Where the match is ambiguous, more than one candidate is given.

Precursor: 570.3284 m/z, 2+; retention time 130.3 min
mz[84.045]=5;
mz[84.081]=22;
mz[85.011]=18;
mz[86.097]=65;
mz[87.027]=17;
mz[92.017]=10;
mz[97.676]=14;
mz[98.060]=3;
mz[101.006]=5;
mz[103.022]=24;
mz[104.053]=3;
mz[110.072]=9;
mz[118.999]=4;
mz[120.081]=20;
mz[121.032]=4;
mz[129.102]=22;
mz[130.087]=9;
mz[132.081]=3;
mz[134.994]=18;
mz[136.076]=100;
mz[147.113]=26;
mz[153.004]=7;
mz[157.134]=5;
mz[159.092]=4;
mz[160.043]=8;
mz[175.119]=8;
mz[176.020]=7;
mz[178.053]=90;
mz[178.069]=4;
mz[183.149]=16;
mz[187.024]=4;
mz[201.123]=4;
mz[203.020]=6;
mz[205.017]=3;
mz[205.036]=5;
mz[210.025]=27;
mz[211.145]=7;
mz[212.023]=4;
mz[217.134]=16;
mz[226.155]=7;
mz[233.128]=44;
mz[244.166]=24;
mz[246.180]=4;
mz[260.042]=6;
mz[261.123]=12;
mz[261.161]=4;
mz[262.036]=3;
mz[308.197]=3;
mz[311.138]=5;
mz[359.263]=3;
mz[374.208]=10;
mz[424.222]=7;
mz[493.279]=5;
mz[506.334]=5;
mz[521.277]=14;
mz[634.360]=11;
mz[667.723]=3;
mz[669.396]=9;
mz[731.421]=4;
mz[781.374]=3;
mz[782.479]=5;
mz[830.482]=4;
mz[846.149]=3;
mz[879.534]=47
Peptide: YPPIYFLVK (low) or YPPIYFIVK (low)
Mass alone cannot separate the I and L versions.
Peak identities (first sequence): y1+ +K 147.113 | y2+ +V 246.180 | y3+ +L 359.263 | y4+ +F 506.334 | y5+ +Y 669.396 | y6+ +I 782.479 | y7+ +P 879.534 | b2+ +YP 261.123 | y1-H2O+ 129.102 | y1-NH3+ 130.087 | a2+ 233.128 | int(PPI) 308.197 | int(PIY) 374.208 | int(IYF) 424.222 | int(PIYF) 521.277 | int(PIYFL) 634.360 | immonium K-NH3 84.081 | immonium L/I 86.097 | immonium F 120.081 | immonium Y 136.076

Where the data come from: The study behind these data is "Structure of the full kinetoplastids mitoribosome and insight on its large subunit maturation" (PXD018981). Species in the dataset: Leishmania tarentolae and Trypanosoma cruzi cruzi. Proteins precipitated in cold ammonium acetate/methanol, digested with trypsin, analysed by nanoLC-MS/MS on a Q Exactive Plus with EASY-nanoLC 1000, label-free. Proteolysis was carried out with trypsin. Fragmentation was done with HCD.